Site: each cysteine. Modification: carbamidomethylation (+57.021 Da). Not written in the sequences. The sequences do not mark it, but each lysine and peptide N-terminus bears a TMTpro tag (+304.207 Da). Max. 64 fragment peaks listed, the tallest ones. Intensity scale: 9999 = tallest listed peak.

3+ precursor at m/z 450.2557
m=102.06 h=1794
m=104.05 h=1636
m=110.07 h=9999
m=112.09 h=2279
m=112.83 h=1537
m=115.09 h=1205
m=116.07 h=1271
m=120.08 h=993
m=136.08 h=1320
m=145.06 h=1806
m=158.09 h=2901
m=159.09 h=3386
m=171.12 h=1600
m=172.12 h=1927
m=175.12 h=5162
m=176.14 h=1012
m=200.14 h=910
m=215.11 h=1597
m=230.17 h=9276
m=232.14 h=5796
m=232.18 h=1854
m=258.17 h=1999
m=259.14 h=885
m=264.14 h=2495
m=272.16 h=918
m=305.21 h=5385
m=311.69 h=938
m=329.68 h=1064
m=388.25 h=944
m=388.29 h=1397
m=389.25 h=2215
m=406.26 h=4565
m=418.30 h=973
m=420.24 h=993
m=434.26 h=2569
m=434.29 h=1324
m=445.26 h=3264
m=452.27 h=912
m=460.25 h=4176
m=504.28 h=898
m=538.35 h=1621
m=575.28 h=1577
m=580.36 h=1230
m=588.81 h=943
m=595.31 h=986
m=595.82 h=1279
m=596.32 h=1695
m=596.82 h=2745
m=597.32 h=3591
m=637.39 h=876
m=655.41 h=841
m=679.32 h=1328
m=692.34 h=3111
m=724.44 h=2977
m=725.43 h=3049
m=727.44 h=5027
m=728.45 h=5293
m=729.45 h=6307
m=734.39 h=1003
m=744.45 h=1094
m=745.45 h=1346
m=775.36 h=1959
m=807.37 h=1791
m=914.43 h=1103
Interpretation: LRAEDVQ[Deamidated]GR
Confidence: firm, 99%
Modifications: deamidation on Q7; Elemental formula: C50[13C]7H98N16[15N]2O19; Precursor error: +1.6 ppm; Share of listed intensity explained: 25%; Cleavages seen: 6 of 8; Stretches of unproven order: A3-E4, V6-Q7
Ion assignments: 175.12 = y1; 232.14 = y2; 460.25 = y4; 575.28 = y5; 775.36 = y7; 418.30 = b1; 445.26 = b5^2; 158.09 = y1-NH3; 215.11 = y2-NH3; 914.43 = y8-NH3; 102.06 = E immonium; 112.09 = R-NH3 immonium; 305.21 = tag ion

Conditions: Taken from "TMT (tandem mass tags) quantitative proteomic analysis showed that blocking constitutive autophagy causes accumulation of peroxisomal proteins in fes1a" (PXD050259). The sample analysed here came from Arabidopsis thaliana. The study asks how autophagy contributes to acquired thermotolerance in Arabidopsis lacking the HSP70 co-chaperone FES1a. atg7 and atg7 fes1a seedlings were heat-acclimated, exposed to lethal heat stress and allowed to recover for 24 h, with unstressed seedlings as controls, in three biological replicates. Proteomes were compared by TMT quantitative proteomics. The sample: material: seedlings; medium: MS solid medium. Proteolysis: trypsin. Acquired on Q Exactive HF with HCD.